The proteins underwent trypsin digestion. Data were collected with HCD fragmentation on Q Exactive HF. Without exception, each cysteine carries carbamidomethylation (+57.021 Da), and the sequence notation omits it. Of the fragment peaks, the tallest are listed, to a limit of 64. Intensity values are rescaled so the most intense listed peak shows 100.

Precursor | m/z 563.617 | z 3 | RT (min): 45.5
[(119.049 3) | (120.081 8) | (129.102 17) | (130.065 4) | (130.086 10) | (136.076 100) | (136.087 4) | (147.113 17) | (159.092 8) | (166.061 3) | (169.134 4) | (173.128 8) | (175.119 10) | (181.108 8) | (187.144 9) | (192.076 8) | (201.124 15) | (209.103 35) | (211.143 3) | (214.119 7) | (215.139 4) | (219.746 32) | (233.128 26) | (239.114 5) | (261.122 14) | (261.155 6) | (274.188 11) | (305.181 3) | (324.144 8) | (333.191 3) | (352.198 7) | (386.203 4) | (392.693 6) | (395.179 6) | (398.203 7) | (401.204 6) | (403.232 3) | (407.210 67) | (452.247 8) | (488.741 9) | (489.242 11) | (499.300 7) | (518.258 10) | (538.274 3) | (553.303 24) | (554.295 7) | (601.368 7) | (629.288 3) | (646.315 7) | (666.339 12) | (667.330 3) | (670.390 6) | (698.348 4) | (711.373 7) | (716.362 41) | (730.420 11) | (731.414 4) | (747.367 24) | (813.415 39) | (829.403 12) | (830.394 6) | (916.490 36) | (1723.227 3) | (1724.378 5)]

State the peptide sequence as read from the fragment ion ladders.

The uncharged mass of the precursor at m/z 563.617 (3+) is 1687.829 Da.

The y series goes from the C-terminus, and its starting value is water plus a proton (19.018):
y1 147.113: +128.095 = K
y3 403.232: +256.119 = tentatively Q + Q
y4 518.258: +115.026 = D
y5 646.315: +128.057 = Q
y6 747.367: +101.052 = T
Difference between MH+ and the last y ion: 941.47 = a gap, left open

b-ion series, N-terminus onward, starting at 1.007 (a proton):
b2 215.139: +214.132 = a gap that fits L/I + T (order open)
b3 352.198: +137.059 = H
b4 538.274: +186.076 = W
b5 666.339: +128.065 = Q
b6 829.403: +163.064 = Y

Across the two ladders, b 829.403 to the complement of y 747.367: 113.07 = L/I

That gives <214.132>HWQYLTQD<256.119>K; these steps do not settle the rest. Leu and Ile weigh the same, so both are written L.

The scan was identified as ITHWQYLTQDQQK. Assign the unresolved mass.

The gap of 214.132 is IT, calculated 214.132.
The gap of 256.119 is QQ, calculated 256.117.
The peptide's calculated mass is 1687.832 Da.

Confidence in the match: firm
Fragment assignments:
| m/z | ion |
|---|---|
| 136.08 | imm(Y) |
| 747.37 | y(6) |
| 147.11 | y(1) |
| 129.10 | y(1)-18 |
| 829.40 | b(6) |
| 666.34 | b(5) |
| 518.26 | y(4) |
| 130.09 | y(1)-17 |
| 187.14 | a(2) |
| 159.09 | imm(W) |
| 352.20 | b(3) |
| 646.32 | y(5) |
| 386.20 | y(3)-17 |
| 215.14 | b(2) |
| 403.23 | y(3) |
| 538.27 | b(4) |
| 629.29 | y(5)-17 |